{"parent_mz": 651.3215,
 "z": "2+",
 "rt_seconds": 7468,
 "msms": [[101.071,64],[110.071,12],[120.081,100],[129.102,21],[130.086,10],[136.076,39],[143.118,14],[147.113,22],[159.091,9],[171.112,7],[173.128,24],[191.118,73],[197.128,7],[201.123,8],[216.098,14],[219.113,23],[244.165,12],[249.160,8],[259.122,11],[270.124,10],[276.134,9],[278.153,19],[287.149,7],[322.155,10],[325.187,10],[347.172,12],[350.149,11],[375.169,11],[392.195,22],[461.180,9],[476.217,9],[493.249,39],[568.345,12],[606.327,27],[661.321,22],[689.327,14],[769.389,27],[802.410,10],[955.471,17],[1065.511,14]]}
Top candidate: AFQWYLTNMK
P(correct): 0.99
Competing matches: n/a
Formula: C62H88N14O15S | Monoisotopic mass: 1300.6274 Da | Error: +0.8 ppm | Matched intensity: 71% | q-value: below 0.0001 | Protein: Smp_202690 (A0A3Q0KV25) | Position in protein: 24-33 | Measured neutral mass: 1300.628 Da | Residues the ladder does not order: A1-F2, L6-T7
Explained peaks: 101.07 is Q immonium, 120.08 is F immonium, 129.10 is y1-H2O, 130.09 is y1-NH3, 136.08 is Y immonium, 147.11 is y1, 159.09 is W immonium, 191.12 is a2, 216.10 is internal TN, 219.11 is b2, 276.13 is internal FQ, 278.15 is y2, 322.16 is internal WY-CO, 347.17 is b3, 350.15 is internal WY, 375.17 is y3-NH3, 392.20 is y3, 476.22 is y4-NH3, 606.33 is y5, 769.39 is y6, 955.47 is y7, 1065.51 is y8-H2O

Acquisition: This one is from Schistosoma mansoni. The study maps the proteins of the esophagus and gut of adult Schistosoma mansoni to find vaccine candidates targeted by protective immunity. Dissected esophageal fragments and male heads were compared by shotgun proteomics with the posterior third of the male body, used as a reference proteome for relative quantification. Protein digestion was performed with trypsin.